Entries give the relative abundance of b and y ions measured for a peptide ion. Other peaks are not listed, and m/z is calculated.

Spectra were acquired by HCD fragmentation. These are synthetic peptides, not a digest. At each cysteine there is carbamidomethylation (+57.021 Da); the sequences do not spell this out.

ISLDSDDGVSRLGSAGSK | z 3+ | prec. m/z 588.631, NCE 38
147.113; 48 y1
201.123; 100 b2
234.145; 43 y2
291.166; 33 y3
362.203; 20 y4
431.741; 9 y9 2+
449.235; 14 y5
506.257; 19 y6
509.786; 77 y11 2+
567.299; 48 y12 2+
619.341; 16 y7
624.813; 23 y13 2+
668.329; 71 y14 2+
725.842; 65 y15 2+
775.442; 10 y8
782.384; 24 y16 2+
825.900; 29 y17 2+
862.474; 52 y9
961.543; 11 y10
1018.564; 57 y11
1133.591; 29 y12
1248.618; 13 y13
1335.650; 18 y14
1450.677; 15 y15

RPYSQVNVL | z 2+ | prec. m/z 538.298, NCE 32
132.102; 12 y1
231.170; 12 y2
254.161; 12 b2
316.661; 7 b5 2+
366.195; 6 b6 2+
417.224; 9 b3
423.217; 8 b7 2+
472.751; 13 b8 2+
504.257; 9 b4
632.315; 65 b5
731.383; 46 b6
845.426; 100 b7
944.495; 11 b8

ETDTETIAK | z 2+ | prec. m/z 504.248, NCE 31
147.113; 81 y1
218.150; 98 y2
231.098; 24 b2
331.234; 32 y3
331.690; 8 y6 2+
389.203; 5 y7 2+
432.282; 76 y4
447.172; 6 b4
561.324; 89 y5
662.372; 77 y6
777.399; 100 y7
878.447; 14 y8

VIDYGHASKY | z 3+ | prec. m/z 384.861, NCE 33
182.081; 100 y1
199.108; 4 y3 2+
213.160; 13 b2
303.156; 42 y5 2+
310.176; 31 y2
331.666; 37 y6 2+
397.208; 27 y3
413.198; 33 y7 2+
468.245; 48 y4
470.712; 37 y8 2+
605.304; 25 y5
662.326; 73 y6
825.389; 33 y7
940.416; 44 y8

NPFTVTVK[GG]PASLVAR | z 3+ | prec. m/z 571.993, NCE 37
175.119; 6 y1
212.103; 4 b2
246.156; 2 y2
345.224; 4 y3
357.219; 6 y7 2+
359.171; 6 b3
458.309; 5 y4
460.219; 5 b4
478.288; 5 y8 2+
545.341; 20 y5
559.287; 2 b5
616.378; 15 y6
660.335; 3 b6
713.430; 100 y7
759.404; 1 b7
955.568; 5 y8
1054.637; 1 y9
1155.684; 2 y10

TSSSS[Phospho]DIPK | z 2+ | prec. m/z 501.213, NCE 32
147.113; 51 y1
189.087; 41 b2
244.166; 100 y2
357.250; 19 y3
813.339; 30 y7
900.371; 15 y8

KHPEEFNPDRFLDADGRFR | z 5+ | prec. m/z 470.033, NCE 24
175.119; 2 y1
246.632; 2 b4 2+
266.161; 6 b2
268.159; 55 y4 2+
311.153; 3 b5 2+
361.191; 13 y6 2+
384.687; 3 b6 2+
418.223; 4 y10 3+
418.704; 2 y7 2+
441.709; 6 b7 2+
456.565; 2 y11 3+
488.916; 100 y12 3+
492.257; 1 b4
526.931; 33 y13 3+
575.953; 16 y14 3+
604.616; 3 b15 3+
618.968; 11 y15 3+
621.299; 5 b5
661.982; 3 y16 3+
694.333; 1 y17 3+
768.367; 3 b6
882.410; 2 b7

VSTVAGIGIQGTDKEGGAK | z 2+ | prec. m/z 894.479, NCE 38
147.113; 16 y1
187.108; 9 b2
218.150; 4 y2
275.171; 4 y3
288.155; 25 b3
332.193; 30 y4
458.261; 3 b5
461.235; 25 y5
495.746; 3 y10 2+
580.799; 5 y12 2+
589.330; 56 y6
637.341; 4 y13 2+
701.370; 9 y15 2+
704.357; 19 y7
805.405; 14 y8
862.427; 78 y9
990.485; 25 y10
1103.569; 14 y11
1160.591; 100 y12
1273.675; 17 y13
1330.696; 38 y14
1401.733; 26 y15

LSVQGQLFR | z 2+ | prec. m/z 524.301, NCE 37
175.119; 83 y1
201.123; 25 b2
322.187; 15 y2
435.271; 14 y3
563.330; 8 y4
620.352; 97 y5
748.410; 100 y6
847.478; 32 y7
934.510; 53 y8

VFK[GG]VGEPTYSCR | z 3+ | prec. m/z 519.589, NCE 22
247.144; 16 b2
293.126; 7 y4 2+
335.150; 2 y2
387.711; 6 b6 2+
392.176; 100 y6 2+
422.182; 18 y3
436.237; 4 b7 2+
486.761; 8 b8 2+
489.282; 12 b3
534.743; 9 y9 2+
585.245; 33 y4
588.350; 7 b4
645.372; 2 b5
655.812; 58 y10 2+
729.346; 20 y11 2+
774.414; 39 b6
783.345; 30 y6
969.409; 7 y8
972.515; 3 b8
1068.478; 2 y9

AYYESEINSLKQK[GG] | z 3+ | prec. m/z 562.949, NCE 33
235.108; 55 b2
261.156; 28 y1
389.214; 29 y2
398.171; 8 b3
517.309; 63 y3
580.817; 7 y9 2+
630.393; 26 y4
717.425; 62 y5
831.468; 100 y6
944.552; 34 y7
1073.595; 11 y8
1160.627; 36 y9

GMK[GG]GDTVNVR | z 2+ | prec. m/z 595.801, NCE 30
175.119; 6 y1
189.069; 2 b2
274.187; 3 y2
388.230; 9 y3
431.207; 39 b3
487.299; 6 y4
488.229; 2 b4
501.770; 66 y8 2+
567.290; 16 y9 2+
588.346; 19 y5
603.255; 2 b5
703.373; 14 y6
760.395; 100 y7
803.372; 2 b7
1002.533; 17 y8